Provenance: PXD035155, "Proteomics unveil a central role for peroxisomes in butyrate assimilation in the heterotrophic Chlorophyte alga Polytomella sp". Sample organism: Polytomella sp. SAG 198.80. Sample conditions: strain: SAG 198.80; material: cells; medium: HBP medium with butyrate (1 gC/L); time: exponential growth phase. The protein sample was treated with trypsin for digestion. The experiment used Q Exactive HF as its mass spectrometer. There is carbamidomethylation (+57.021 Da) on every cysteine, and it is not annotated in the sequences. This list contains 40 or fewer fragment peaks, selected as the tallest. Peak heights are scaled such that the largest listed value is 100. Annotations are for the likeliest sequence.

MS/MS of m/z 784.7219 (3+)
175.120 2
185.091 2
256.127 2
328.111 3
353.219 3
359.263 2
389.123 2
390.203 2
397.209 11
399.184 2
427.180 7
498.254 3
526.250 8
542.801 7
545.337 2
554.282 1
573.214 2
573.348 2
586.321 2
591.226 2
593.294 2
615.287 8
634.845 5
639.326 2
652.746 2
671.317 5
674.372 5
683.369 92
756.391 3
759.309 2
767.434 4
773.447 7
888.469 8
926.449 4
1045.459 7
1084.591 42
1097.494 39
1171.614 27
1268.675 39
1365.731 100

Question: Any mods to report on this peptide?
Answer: Nope.

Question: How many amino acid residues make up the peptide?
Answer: 22 residues in total.

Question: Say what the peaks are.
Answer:
| m/z | ion |
|---|---|
| 175.120 | y1 +R |
| 545.337 | y4 +ELK |
| 674.372 | y5 +E |
| 773.447 | y6 +V |
| 888.469 | y7 +D |
| 1084.591 | y9 +PV |
| 542.801 | y9^2 |
| 1171.614 | y10 +S |
| 586.321 | y10^2 |
| 1268.675 | y11 +P |
| 634.845 | y11^2 |
| 1365.731 | y12 +P |
| 683.369 | y12^2 |
| 591.226 | b6 |
| 759.309 | b8 +PA |
| 185.091 | b2-H2O |
| 256.127 | b3-H2O |
| 573.214 | b6-H2O |
| 397.209 | internal DPAL |
| 399.184 | internal SPVD |

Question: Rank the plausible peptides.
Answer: TTADSDPALDPPSPVDVEELKR 0.99

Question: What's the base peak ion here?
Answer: The peak at m/z 1365.731 belongs to y12, i.e. the last 12 residues (PPSPVDVEELKR), charge 1+.

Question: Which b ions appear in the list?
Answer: b6 and b8.

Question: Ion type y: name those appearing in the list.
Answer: y1, y4, y5, y6, y7, y9, y10, y11 and y12.

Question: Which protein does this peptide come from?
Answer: DUF7906 domain-containing protein (PPAR00522_LOCUS128, A0A7S0YD02, Polytomella parva), residues 523 to 544 (shared; other genes: 1).